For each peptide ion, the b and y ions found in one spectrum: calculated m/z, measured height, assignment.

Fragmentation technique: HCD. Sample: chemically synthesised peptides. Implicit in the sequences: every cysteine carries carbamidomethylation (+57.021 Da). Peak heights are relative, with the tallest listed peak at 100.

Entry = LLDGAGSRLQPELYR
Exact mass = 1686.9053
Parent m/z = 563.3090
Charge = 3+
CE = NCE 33
* 731.3759:100 y13^2
* 673.8624:60 y12^2
* 787.9179:20 y14^2
* 609.8331:10 y10^2
* 677.3617:9 y5
* 227.1754:8 b2
* 175.1190:6 y1
* 645.3517:5 y11^2
* 451.2664:4 y3
* 342.2024:2 b3
* 805.4203:2 y6
* 918.5043:2 y7
* 581.3224:1 y9^2

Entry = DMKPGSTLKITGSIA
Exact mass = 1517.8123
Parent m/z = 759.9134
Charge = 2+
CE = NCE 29
* 1144.6572:100 y12
* 636.8797:33 y13^2
* 702.4000:28 y14^2
* 715.3896:22 b14^2
* 375.1697:14 b3
* 658.8476:12 b13^2
* 203.1390:10 y2
* 830.4077:10 b8
* 958.5026:9 b9
* 1071.5867:9 b10
* 572.8323:8 y12^2
* 689.4192:7 y7
* 1047.6045:6 y11
* 247.0747:5 b2
* 472.2224:5 b4
* 448.2402:4 y5
* 615.3315:4 b12^2
* 616.2759:4 b6
* 561.3243:3 y6

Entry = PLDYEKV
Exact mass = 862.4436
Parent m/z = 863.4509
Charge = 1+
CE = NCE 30
* 326.1711:100 b3
* 618.2770:66 b5
* 489.2344:48 b4
* 746.3719:34 b6
* 246.1812:26 y2
* 538.2871:23 y4
* 211.1441:20 b2
* 653.3141:20 y5

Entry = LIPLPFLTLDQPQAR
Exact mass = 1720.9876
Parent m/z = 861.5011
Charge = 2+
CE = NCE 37
* 599.3260:100 y5
* 1285.6899:93 y11
* 928.4847:71 y8
* 1041.5687:51 y9
* 714.3529:36 y6
* 471.2674:34 y4
* 827.4370:31 y7
* 227.1754:25 b2
* 1188.6372:24 y10
* 1495.8268:18 y13
* 324.2282:17 b3
* 643.3486:12 y11^2
* 175.1190:8 y1
* 1398.7739:5 y12
* 246.1561:3 y2
* 374.2146:2 y3
* 521.2880:1 y9^2
* 699.8906:1 y12^2

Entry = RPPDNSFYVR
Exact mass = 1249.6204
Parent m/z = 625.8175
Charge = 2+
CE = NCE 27
* 1094.5265:100 y9
* 785.3940:91 y6
* 175.1190:69 y1
* 547.7669:69 y9^2
* 466.2408:67 b4
* 1076.5160:45 b9
* 977.4476:35 b8
* 814.3842:26 b7
* 997.4738:24 y8
* 489.2274:14 b8^2
* 667.3158:7 b6
* 499.2405:6 y8^2
* 254.1611:4 b2
* 407.6957:4 b7^2
* 900.4210:4 y7

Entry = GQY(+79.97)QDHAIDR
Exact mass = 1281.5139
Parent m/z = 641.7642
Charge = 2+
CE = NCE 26
* 549.2242:100 y8^2
* 611.3260:55 y5
* 175.1190:53 y1
* 474.2671:46 y4
* 1097.4412:45 y8
* 290.1459:40 y2
* 1108.4095:39 b9
* 186.0873:34 b2
* 854.4115:34 y7
* 993.3826:32 b8
* 726.3529:31 y6
* 880.2985:29 b7
* 429.1170:28 b3
* 403.2299:27 y3
* 809.2614:27 b6
* 672.2025:16 b5
* 557.1755:14 b4
* 613.2535:12 y9^2

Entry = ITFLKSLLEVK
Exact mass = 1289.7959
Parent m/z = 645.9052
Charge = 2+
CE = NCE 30
* 589.3632:100 y10^2
* 538.8394:90 y9^2
* 246.1812:81 y2
* 816.5189:67 y7
* 688.4240:65 y6
* 147.1128:46 y1
* 1076.6714:42 y9
* 215.1390:38 b2
* 929.6030:35 y8
* 362.2074:28 b3
* 1045.6292:24 b9
* 475.2915:12 b4
* 375.2238:11 y3
* 488.3079:10 y4
* 601.3920:10 y5
* 465.3051:9 y8^2
* 690.4185:9 b6
* 1177.7191:9 y10
* 803.5026:8 b7
* 916.5866:8 b8
* 1144.6976:8 b10
* 408.7631:6 y7^2
* 603.3865:5 b5
* 523.3182:2 b9^2

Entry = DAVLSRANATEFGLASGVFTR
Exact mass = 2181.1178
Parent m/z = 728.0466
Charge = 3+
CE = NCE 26
* 666.3569:100 y6
* 737.3940:99 y7
* 579.3250:62 y5
* 666.8307:55 b13^2
* 907.4996:51 y9
* 1128.5643:39 b11
* 948.9999:25 y18^2
* 286.1397:24 b3
* 850.4781:22 y8
* 1054.5680:20 y10
* 1332.6543:20 b13
* 423.2350:17 y3
* 898.4741:17 b9
* 892.4579:15 y17^2
* 723.3728:14 b14^2
* 999.5218:14 b10
* 187.0713:13 b2
* 522.3035:11 y4
* 564.7858:11 b11^2
* 638.3200:10 b12^2
* 500.2645:8 b10^2
* 758.8914:8 b15^2
* 827.4370:8 b8
* 527.7877:7 y10^2
* 276.1666:6 y2
* 399.2238:6 b4
* 713.3940:6 b7
* 1275.6328:6 b12
* 449.7407:5 b9^2
* 175.1190:4 y1
* 642.3569:4 b6
* 998.5342:4 y19^2
* 1183.6106:4 y11
* 425.7427:3 y8^2
* 369.2007:2 y7^2
* 486.2558:2 b5
* 802.4073:2 b16^2
* 830.9181:2 b17^2
* 848.9419:2 y16^2
* 414.2221:1 b8^2

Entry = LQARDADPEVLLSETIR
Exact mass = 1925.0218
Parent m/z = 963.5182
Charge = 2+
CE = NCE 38
* 770.3792:100 b7
* 1156.6572:77 y10
* 175.1190:14 y1
* 242.1499:10 b2
* 996.4745:8 b9
* 389.2507:7 y3
* 584.3151:7 b5
* 930.5618:7 y8
* 548.2751:6 b10^2
* 1095.5430:6 b10
* 498.7409:5 b9^2
* 831.4935:5 y7
* 469.2881:4 b4
* 288.2030:3 y2
* 313.1870:3 b3
* 605.3253:3 y5
* 718.4094:3 y6
* 1208.6270:3 b11
* 1342.7213:3 y12
* 604.8171:2 b11^2
* 655.3522:2 b6
* 842.9468:2 y15^2
* 1271.6842:2 y11
* 1321.7111:2 b12
* 518.2933:1 y4
* 1059.6045:1 y9
* 1457.7482:1 y13

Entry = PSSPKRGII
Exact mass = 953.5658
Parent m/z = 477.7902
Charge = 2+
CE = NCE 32
* 857.5203:100 y8
* 683.4563:72 y6
* 770.4883:62 y7
* 385.7478:30 y7^2
* 429.2638:23 y8^2
* 185.0921:21 b2
* 342.2318:17 y6^2
* 412.2429:14 b8^2
* 272.1241:9 b3
* 586.4035:7 y5
* 132.1019:5 y1
* 458.3085:4 y4
* 327.1901:2 b6^2
* 355.7008:2 b7^2
* 823.4785:2 b8
* 710.3944:1 b7

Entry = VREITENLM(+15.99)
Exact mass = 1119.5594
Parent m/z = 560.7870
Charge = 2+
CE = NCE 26
* 166.0532:100 y1
* 955.5208:79 b8
* 842.4366:62 b7
* 279.1373:34 y2
* 728.3937:22 b6
* 498.3035:21 b4
* 599.3511:15 b5
* 421.7220:10 b7^2
* 393.1802:9 y3
* 478.2640:7 b8^2
* 623.2705:7 y5
* 256.1768:3 b2
* 385.2194:3 b3
* 522.2228:3 y4
* 364.7005:1 b6^2

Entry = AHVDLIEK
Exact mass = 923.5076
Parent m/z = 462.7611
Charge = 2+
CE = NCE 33
* 209.1033:100 b2
* 716.4189:45 y6
* 427.2425:44 y7^2
* 536.2827:44 b5
* 423.1987:32 b4
* 147.1128:31 y1
* 276.1554:29 y2
* 617.3505:21 y5
* 308.1717:18 b3
* 502.3235:15 y4
* 389.2395:12 y3
* 649.3668:10 b6
* 778.4094:3 b7
* 309.1789:2 y5^2
* 853.4778:2 y7